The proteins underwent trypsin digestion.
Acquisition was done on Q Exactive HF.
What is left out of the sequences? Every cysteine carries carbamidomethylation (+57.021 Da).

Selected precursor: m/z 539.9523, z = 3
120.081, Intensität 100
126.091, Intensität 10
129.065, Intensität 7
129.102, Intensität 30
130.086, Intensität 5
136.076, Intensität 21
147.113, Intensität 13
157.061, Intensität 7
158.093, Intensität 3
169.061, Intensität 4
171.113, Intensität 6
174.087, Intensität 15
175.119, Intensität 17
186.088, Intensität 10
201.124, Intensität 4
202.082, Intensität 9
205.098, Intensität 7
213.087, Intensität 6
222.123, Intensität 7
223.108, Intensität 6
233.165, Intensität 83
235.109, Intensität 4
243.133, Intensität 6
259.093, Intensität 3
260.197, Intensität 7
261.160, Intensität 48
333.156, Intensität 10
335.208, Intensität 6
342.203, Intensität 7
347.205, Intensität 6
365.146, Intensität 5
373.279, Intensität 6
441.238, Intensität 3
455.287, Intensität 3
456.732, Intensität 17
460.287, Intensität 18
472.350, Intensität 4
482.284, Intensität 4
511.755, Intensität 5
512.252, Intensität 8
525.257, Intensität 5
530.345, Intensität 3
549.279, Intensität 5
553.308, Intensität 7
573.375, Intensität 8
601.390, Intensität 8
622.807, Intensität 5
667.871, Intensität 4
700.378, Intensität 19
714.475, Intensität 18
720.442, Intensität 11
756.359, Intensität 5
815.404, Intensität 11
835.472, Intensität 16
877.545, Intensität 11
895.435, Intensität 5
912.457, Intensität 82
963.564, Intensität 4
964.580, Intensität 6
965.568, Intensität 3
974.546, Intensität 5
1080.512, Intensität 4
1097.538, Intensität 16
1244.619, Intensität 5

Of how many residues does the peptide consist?
The peptide is 13 residues long.

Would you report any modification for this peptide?
The answer is no.

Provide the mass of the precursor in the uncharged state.
It comes to 1616.835 Da, via (m/z − 1.00728) × 3.

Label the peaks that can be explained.
m/z 175.119: y1 +R
m/z 553.308: y4 +SYK
m/z 700.378: y5 +F
m/z 815.404: y6 +D
m/z 912.457: y7 +P
m/z 456.732: y7^2
m/z 1097.538: y9 +GQ
m/z 622.807: y10^2 +F
m/z 261.160: b2 +LF
m/z 158.093: y1-NH3
m/z 895.435: y7-NH3
m/z 511.755: y8-H2O^2
m/z 512.252: y8-NH3^2
m/z 1080.512: y9-NH3
m/z 233.165: a2
m/z 186.088: int(GQ)
m/z 205.098: int(FG)
m/z 213.087: int(PD)
m/z 235.109: int(FS)
m/z 333.156: int(FGQ)
m/z 120.081: imm(F)
m/z 136.076: imm(Y)

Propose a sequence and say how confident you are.
LFLFGQPDFSYKR, probability 0.99

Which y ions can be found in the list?
y1, y4, y5, y6, y7, y9 and y10.